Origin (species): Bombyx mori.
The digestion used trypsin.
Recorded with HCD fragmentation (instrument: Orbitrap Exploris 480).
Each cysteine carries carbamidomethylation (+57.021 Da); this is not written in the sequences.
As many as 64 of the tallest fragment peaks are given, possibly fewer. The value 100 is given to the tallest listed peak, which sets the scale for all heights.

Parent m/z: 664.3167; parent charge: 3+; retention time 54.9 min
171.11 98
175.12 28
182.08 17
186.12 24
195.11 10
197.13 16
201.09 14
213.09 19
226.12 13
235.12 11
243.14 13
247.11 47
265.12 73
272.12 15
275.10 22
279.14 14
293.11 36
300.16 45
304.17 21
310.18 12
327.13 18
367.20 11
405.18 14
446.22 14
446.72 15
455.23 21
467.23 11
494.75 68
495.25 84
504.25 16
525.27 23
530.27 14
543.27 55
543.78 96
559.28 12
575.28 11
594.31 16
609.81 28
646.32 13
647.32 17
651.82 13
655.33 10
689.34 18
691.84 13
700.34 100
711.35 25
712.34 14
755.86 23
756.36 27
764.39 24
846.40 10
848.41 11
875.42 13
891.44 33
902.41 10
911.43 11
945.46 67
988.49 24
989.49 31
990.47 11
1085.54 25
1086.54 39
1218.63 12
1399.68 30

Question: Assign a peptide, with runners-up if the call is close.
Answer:
1. GIEYEPDNKPHWGTGKY	99%

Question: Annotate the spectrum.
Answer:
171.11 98 b2
175.12 28 unassigned
182.08 17 y1
186.12 24 unassigned
195.11 10 unassigned
197.13 16 unassigned
201.09 14 unassigned
213.09 19 unassigned
226.12 13 unassigned
235.12 11 unassigned
243.14 13 unassigned
247.11 47 unassigned
265.12 73 unassigned
272.12 15 unassigned
275.10 22 unassigned
279.14 14 unassigned
293.11 36 unassigned
300.16 45 b3
304.17 21 unassigned
310.18 12 y2
327.13 18 internal PDN
367.20 11 y3
405.18 14 unassigned
446.22 14 unassigned
446.72 15 unassigned
455.23 21 internal PDNK
467.23 11 unassigned
494.75 68 unassigned
495.25 84 unassigned
504.25 16 unassigned
525.27 23 y5
530.27 14 unassigned
543.27 55 unassigned
543.78 96 unassigned
559.28 12 unassigned
575.28 11 unassigned
594.31 16 y10 2+
609.81 28 unassigned
646.32 13 unassigned
647.32 17 unassigned
651.82 13 y11 2+
655.33 10 unassigned
689.34 18 internal PDNKPH
691.84 13 unassigned
700.34 100 y12 2+
711.35 25 y6
712.34 14 unassigned
755.86 23 y13-H2O 2+
756.36 27 y13-NH3 2+
764.39 24 unassigned
846.40 10 y14 2+
848.41 11 y7
875.42 13 unassigned
891.44 33 unassigned
902.41 10 y15-NH3 2+
911.43 11 unassigned
945.46 67 y8
988.49 24 unassigned
989.49 31 unassigned
990.47 11 unassigned
1085.54 25 unassigned
1086.54 39 unassigned
1218.63 12 unassigned
1399.68 30 y12

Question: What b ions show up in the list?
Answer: b2 and b3.